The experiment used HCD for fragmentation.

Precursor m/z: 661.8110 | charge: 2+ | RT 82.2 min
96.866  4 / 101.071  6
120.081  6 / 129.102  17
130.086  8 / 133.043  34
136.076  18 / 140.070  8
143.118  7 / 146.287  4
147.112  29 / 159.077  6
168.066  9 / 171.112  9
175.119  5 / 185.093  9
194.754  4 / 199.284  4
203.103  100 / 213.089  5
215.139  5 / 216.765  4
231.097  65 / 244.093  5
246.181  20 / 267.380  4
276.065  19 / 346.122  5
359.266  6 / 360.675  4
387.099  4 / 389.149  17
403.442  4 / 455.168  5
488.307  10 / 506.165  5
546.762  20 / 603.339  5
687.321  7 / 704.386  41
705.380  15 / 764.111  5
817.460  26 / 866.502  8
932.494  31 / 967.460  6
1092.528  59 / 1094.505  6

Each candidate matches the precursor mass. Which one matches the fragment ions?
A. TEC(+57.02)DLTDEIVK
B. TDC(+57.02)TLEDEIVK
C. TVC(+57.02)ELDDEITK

A

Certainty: firm
Assigned peaks: 203.103 a2, 231.097 b2, 1092.528 y9, 704.386 y6, 133.043 C(cam) immonium, 932.494 y8, 147.112 y1, 817.460 y7, 246.181 y2, 546.762 y9++, 276.065 internal C(+57.02)D, 129.102 y1-H2O, 389.149 internal C(+57.02)DL, 488.307 y4, 130.086 y1-NH3, 359.266 y3, 346.122 internal TDE, 603.339 y5, 506.165 b4, 213.089 b2-H2O, 215.139 internal LT